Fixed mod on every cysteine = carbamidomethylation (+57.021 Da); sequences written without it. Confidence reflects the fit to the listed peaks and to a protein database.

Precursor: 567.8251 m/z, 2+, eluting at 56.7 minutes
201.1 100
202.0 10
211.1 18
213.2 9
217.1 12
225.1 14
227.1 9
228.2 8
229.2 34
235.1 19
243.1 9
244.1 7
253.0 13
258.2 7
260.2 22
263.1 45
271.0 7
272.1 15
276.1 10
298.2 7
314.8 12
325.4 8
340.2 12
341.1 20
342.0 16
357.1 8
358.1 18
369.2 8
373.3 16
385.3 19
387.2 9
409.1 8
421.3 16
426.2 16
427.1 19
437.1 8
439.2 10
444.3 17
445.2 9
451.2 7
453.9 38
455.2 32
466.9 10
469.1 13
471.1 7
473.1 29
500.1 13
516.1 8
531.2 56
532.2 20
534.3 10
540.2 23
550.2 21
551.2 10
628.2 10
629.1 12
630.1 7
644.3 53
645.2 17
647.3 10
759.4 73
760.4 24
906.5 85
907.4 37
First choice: EVFDLSALIK
Confidence: 99%
Mods: none
Elemental formula: C53H87N11O16
Error: +2.1 ppm
Cleavages seen: 7 of 9
Protein match: Sporulation kinase B (kinB, Q08430)
Residues: 281-290
Neutral mass: 1133.636 Da
Interpreted peaks:
m/z 260.2: y(2)
m/z 373.3: y(3)
m/z 444.3: y(4)
m/z 531.2: y(5)
m/z 644.3: y(6)
m/z 759.4: y(7)
m/z 906.5: y(8)
m/z 453.9: y(8)^2
m/z 229.2: b(2)
m/z 243.1: y(2)-NH3
m/z 211.1: b(2)-H2O
m/z 358.1: b(3)-H2O
m/z 473.1: b(4)-H2O
m/z 201.1: a(2)
m/z 532.2: y(5) M+1
m/z 645.2: y(6) M+1
m/z 760.4: y(7) M+1
m/z 907.4: y(8) M+1

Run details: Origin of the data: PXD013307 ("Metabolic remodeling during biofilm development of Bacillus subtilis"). The sample was sourced from Bacillus subtilis subsp. subtilis NCIB 3610 = ATCC 6051 = DSM 10. Conditions of this sample: strain: NCIB 3610; material: pellicle biofilm cells; time: 32 h. The protein sample was treated with trypsin for digestion. The fragments were produced by HCD. Low-resolution MS/MS; allow 0.5 m/z on fragment masses.